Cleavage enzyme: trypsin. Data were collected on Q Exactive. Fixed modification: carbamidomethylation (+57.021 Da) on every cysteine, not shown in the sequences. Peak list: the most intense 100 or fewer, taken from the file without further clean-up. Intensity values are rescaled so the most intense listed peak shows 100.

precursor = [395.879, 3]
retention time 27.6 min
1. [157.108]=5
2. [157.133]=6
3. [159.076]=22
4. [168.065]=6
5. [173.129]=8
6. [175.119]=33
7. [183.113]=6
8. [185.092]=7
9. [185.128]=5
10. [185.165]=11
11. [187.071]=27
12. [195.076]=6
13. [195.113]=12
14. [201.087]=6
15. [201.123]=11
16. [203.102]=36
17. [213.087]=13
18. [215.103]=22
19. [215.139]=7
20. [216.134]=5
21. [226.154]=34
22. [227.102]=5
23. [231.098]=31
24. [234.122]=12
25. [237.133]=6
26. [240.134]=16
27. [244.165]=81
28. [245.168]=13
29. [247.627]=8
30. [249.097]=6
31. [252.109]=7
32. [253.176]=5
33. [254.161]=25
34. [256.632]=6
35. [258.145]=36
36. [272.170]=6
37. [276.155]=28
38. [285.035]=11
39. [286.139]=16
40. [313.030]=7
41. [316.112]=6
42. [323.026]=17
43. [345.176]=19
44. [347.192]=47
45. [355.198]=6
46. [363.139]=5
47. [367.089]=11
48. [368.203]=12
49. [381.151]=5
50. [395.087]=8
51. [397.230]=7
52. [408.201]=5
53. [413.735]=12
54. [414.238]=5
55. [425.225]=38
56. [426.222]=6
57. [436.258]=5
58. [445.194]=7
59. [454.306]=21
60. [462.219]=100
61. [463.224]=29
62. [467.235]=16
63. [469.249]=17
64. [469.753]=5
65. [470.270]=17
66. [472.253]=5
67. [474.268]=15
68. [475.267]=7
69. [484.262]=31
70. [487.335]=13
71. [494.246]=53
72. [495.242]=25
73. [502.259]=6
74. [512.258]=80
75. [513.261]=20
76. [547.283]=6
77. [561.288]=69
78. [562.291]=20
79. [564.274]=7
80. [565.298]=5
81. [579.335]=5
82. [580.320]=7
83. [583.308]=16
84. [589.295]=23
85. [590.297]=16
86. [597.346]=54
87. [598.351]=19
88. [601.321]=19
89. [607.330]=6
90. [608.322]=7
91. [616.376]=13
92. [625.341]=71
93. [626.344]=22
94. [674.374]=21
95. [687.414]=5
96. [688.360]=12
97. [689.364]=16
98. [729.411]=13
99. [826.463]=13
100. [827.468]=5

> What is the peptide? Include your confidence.
RPNGSLVDAEK - near certain, 99%

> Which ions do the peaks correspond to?
462.22 is y4; 512.26 is b5; 625.34 is b6; 561.29 is y5; 597.35 is a6; 494.25 is b5-H2O; 347.19 is y3; 425.23 is b4; 258.15 is y2-H2O; 484.26 is a5; 463.22 is y4 M+1; 276.16 is y2; 254.16 is b2; 626.34 is b6 M+1; 674.37 is y6; 562.29 is y5 M+1; 513.26 is b5 M+1; 598.35 is a6 M+1; 286.14 is int. VDA; 368.20 is b3; 247.63 is b5-H2O++; 445.19 is y4-NH3; 397.23 is a4; 316.11 is int. DAE; 237.13 is b2-NH3; 256.63 is b5++; 607.33 is b6-H2O; 408.20 is b4-NH3

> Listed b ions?
b2, b3, b4, b5 and b6.

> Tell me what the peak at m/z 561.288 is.
The peak at m/z 561.288 is y5: the last 5 residues (VDAEK), charge 1+.

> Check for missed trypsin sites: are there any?
There are none.